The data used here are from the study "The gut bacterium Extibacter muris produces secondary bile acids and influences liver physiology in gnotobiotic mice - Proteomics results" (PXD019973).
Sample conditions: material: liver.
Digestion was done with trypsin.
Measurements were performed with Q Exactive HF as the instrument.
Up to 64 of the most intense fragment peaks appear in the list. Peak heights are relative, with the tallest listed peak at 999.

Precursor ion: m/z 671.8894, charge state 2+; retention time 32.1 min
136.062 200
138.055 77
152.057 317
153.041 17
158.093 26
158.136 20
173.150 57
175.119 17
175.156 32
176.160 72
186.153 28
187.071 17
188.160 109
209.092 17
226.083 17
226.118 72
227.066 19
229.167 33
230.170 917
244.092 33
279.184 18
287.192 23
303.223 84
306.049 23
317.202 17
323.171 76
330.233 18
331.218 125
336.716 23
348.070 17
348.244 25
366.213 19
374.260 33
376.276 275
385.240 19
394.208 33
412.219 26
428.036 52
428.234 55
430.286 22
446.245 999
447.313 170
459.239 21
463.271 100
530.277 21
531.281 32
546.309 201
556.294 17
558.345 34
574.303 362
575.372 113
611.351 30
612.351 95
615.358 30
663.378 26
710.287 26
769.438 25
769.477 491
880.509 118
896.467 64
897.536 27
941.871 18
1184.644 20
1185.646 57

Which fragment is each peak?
[(376.276, "y1 +K(tmt)"), (447.313, "y2 +A"), (575.372, "y3 +Q"), (336.716, "y4^2+ +P"), (769.477, "y5 +P"), (385.240, "y5^2+"), (897.536, "y6 +Q"), (331.218, "b1 +(tmt)-T"), (446.245, "b2 +D"), (574.303, "b3 +Q"), (896.467, "b6 +PPQ"), (430.286, "y2-NH3"), (558.345, "y3-NH3"), (880.509, "y6-NH3"), (428.234, "b2-H2O"), (556.294, "b3-H2O"), (303.223, "a1"), (546.309, "a3"), (663.378, "precursor-NH3^2+"), (226.118, "internal QP"), (244.092, "internal DQ"), (323.171, "internal QPP"), (394.208, "internal PPQA"), (230.170, "tag ion")]

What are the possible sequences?
(tmt)-TDQPPQAK(tmt)
Match probability: 99%

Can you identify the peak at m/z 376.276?
Ion: y1. m/z: 376.276. Corresponds to the last residue (K), charge 1+.

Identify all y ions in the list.
y1, y2, y3, y4, y5 and y6.

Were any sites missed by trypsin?
No missed cleavages.